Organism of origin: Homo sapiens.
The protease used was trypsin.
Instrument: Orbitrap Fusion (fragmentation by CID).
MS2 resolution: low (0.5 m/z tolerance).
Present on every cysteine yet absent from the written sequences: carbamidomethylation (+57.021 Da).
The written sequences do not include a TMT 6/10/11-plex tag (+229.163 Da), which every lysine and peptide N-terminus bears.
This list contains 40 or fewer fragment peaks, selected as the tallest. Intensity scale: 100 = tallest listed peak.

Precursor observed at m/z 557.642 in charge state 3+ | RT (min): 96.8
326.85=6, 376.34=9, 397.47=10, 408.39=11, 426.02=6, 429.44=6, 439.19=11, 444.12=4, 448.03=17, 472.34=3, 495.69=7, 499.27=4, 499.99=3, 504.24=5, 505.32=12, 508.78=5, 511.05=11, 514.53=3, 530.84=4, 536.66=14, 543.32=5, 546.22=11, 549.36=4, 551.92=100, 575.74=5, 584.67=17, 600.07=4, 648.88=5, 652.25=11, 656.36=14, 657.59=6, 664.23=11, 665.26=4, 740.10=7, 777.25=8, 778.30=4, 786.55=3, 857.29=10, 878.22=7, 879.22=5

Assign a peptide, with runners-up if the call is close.
IEIAHTLCLSER
Chance of being right: 0.99

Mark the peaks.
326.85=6 ?, 376.34=9 ?, 397.47=10 b5^2, 408.39=11 ?, 426.02=6 ?, 429.44=6 ?, 439.19=11 ?, 444.12=4 a2, 448.03=17 b6^2, 472.34=3 b2, 495.69=7 ?, 499.27=4 ?, 499.99=3 ?, 504.24=5 ?, 505.32=12 ?, 508.78=5 ?, 511.05=11 ?, 514.53=3 ?, 530.84=4 ?, 536.66=14 ?, 543.32=5 ?, 546.22=11 ?, 549.36=4 ?, 551.92=100 prec-H2O^3, 575.74=5 ?, 584.67=17 b8^2, 600.07=4 ?, 648.88=5 ?, 652.25=11 ?, 656.36=14 b4, 657.59=6 ?, 664.23=11 y5, 665.26=4 y5+i, 740.10=7 ?, 777.25=8 y6, 778.30=4 y6+i, 786.55=3 ?, 857.29=10 ?, 878.22=7 y7, 879.22=5 y7+i